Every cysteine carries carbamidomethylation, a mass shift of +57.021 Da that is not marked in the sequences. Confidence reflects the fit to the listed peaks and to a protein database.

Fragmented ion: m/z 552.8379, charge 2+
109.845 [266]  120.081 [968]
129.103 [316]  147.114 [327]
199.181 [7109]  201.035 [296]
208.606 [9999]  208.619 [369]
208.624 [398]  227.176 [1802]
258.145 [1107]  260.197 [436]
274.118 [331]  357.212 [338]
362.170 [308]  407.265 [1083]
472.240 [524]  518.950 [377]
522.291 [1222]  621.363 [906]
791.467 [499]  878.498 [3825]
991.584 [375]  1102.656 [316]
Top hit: LLSGLVDFLK (confident, 99%)
Modified residues: none
Monoisotopic mass: 1103.6590 Da
Error: +2.0 ppm
Cleavages seen: 8 of 9
Observed mass: 1103.661 Da
Order taken from the database: G4-L5
Peaks accounted for: 199.181: a2; 878.498: y8; 227.176: b2; 522.291: y4; 258.145: LSG internal; 407.265: y3; 120.081: immonium F; 621.363: y5; 791.467: y7; 260.197: y2; 991.584: y9; 357.212: SGLV internal; 147.114: y1; 129.103: y1-H2O; 362.170: VDF internal

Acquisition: The analysed material came from Macrostomum lignano. The sample: strain: DV1; material: tail tissue; extract: deglycosylated. The digest was prepared with trypsin. Fragmentation by HCD; spectra measured on Q Exactive.